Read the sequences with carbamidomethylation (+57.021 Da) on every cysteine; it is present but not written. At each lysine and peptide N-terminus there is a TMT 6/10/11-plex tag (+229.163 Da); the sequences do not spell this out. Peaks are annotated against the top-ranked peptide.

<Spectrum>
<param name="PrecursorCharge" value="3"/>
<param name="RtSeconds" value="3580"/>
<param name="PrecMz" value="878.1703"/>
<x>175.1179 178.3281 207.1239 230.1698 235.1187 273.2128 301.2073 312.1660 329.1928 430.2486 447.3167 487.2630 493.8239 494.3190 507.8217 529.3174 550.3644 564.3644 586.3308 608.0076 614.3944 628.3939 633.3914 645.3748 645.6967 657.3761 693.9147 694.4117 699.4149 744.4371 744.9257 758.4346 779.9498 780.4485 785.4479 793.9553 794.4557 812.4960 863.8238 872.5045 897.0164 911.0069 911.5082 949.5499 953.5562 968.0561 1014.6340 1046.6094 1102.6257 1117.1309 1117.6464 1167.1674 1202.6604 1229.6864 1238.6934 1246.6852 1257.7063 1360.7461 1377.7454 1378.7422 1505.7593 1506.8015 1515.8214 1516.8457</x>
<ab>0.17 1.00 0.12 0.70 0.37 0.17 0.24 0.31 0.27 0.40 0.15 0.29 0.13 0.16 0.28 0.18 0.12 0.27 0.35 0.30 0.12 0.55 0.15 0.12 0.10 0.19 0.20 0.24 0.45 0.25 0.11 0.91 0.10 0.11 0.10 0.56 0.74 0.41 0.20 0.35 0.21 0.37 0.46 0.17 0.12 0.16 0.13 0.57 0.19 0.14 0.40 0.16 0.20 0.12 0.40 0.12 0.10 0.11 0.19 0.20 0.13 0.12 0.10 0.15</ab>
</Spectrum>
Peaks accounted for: y1 (175.1179), internal PH-CO (207.1239), whole tag (230.1698), internal PH (235.1187), a1 (273.2128), b1 (301.2073), y3-NH3 (312.1660), y3 (329.1928), b2 (430.2486), y5 (487.2630), b5²⁺ (507.8217), b3 (529.3174), b6²⁺ (564.3644), y6 (586.3308), b7²⁺ (628.3939), b4 (657.3761), b8²⁺ (693.9147), b8²⁺ M+1 (694.4117), y7 (699.4149), b9²⁺ (758.4346), b10-NH3²⁺ (785.4479), b10²⁺ (793.9553), b10²⁺ M+1 (794.4557), y8 (812.4960), precursor-NH3³⁺ (872.5045), b12²⁺ (911.0069), b12²⁺ M+1 (911.5082), y9 (949.5499), b5 (1014.6340), y10 (1046.6094), y11 (1117.6464), b19²⁺ (1229.6864), y12 (1246.6852), y13 (1377.7454), y13 M+1 (1378.7422)
Proposed sequence: AEVQKLQMEAPHIIVGTPGR
Probability: 98%
Modifications: only the fixed ones | Chemical formula: C111[13C]8H200N30[15N]2O32S | Matched intensity: 68% | Bonds covered: 17 of 19 | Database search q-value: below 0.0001 | Source protein: Eukaryotic initiation factor 4A-I (EIF4A1, P60842) | Protein's organism: Homo sapiens | Measured neutral mass: 2631.489 Da | Stretches of unproven order: G16-T17, P18-G19

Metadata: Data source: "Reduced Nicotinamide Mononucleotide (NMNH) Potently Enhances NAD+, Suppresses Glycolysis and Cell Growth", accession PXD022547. This one is from Homo sapiens. Digestion of the proteins employed trypsin. Spectra from Orbitrap Fusion Lumos, fragmentation method HCD.